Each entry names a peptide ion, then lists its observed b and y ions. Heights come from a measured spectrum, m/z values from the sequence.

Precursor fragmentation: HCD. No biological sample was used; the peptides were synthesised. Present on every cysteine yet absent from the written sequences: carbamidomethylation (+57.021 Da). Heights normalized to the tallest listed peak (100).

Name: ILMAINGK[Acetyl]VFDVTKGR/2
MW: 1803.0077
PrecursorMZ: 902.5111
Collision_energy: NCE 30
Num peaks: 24
175.12 7 y1
227.18 55 b2
232.14 22 y2
358.22 39 b3
360.24 12 y3
429.25 58 b4
461.28 23 y4
542.34 6 b5
560.35 24 y5
631.85 16 y11^2
656.38 4 b6
675.38 16 y6
688.39 23 y12^2
723.91 24 y13^2
789.43 46 y14^2
822.45 46 y7
845.97 12 y15^2
921.52 43 y8
982.58 4 b9
1091.62 7 y9
1148.64 59 y10
1262.69 100 y11
1375.77 40 y12
1577.85 6 y14

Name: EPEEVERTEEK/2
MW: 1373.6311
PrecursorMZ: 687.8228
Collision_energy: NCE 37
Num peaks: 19
147.11 79 y1
227.10 22 b2
276.16 53 y2
356.15 19 b3
445.73 12 y7^2
485.19 6 b4
506.25 18 y4
510.25 14 y8^2
574.78 13 y9^2
623.30 49 y10^2
662.35 56 y5
791.39 100 y6
890.46 81 y7
970.45 14 b8
1019.50 66 y8
1099.49 26 b9
1148.54 77 y9
1228.53 19 b10
1245.60 8 y10

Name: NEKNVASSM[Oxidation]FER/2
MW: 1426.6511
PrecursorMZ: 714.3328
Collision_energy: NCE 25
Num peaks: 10
244.09 33 b2
372.19 17 b3
486.23 33 b4
585.30 50 b5
592.79 100 y10^2
656.34 17 b6
772.33 50 y6
843.37 100 y7
942.43 33 y8
1056.48 83 y9

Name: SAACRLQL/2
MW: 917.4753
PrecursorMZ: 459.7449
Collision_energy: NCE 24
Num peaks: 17
132.10 12 y1
159.08 57 b2
230.11 13 b3
260.16 7 y2
330.17 2 b6^2
373.24 2 y3
380.71 36 y6^2
390.14 2 b4
394.20 31 b7^2
416.23 9 y7^2
529.35 10 y4
546.25 7 b5
659.33 22 b6
689.38 41 y5
760.41 100 y6
787.39 19 b7
831.45 3 y7

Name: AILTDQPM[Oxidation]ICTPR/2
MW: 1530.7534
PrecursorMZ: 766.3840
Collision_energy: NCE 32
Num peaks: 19
175.12 3 y1
185.13 55 b2
272.17 17 y2
298.21 17 b3
373.22 12 y3
399.26 9 b4
445.71 26 y7^2
509.74 1 y8^2
514.29 4 b5
533.25 21 y4
642.35 3 b6
646.33 11 y5
674.32 2 y11^2
793.37 6 y6
890.42 100 y7
1018.48 20 y8
1133.51 21 y9
1234.56 24 y10
1347.64 8 y11